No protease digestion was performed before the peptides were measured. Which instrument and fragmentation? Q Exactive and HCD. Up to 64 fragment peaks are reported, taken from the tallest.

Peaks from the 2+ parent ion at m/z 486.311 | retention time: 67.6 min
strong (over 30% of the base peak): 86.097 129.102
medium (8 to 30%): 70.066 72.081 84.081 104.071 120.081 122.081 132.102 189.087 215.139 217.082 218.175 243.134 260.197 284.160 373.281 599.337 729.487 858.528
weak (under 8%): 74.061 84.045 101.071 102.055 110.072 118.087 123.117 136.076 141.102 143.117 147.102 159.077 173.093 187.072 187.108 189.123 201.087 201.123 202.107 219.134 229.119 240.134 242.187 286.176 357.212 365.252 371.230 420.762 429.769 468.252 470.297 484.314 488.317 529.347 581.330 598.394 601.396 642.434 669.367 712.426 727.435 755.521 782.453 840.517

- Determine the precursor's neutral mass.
  In daltons, 970.607, from (m/z − 1.00728) × 2.

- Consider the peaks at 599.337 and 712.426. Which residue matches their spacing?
  The two peaks differ by 113.089; this matches leucine or isoleucine (L/I), residue mass 113.084.

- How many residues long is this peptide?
  Peptide length = 8 residues.

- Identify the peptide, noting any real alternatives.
  IEKLDIKL, very strong

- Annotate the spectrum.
  84.045 imm. E-H2O, 84.081 imm. K-NH3, 86.097 imm. L/I, 102.055 imm. E, 132.102 y1, 201.123 int. LD-CO, 215.139 a2, 229.119 int. LD, 242.187 y2-H2O, 243.134 b2, 260.197 y2, 357.212 int. KLD, 365.252 y6++, 371.230 b3, 373.281 y3, 420.762 b7++, 429.769 y7++, 470.297 y4-H2O, 484.314 b4, 581.330 b5-H2O, 599.337 b5, 601.396 y5, 712.426 b6, 729.487 y6, 840.517 b7, 858.528 y7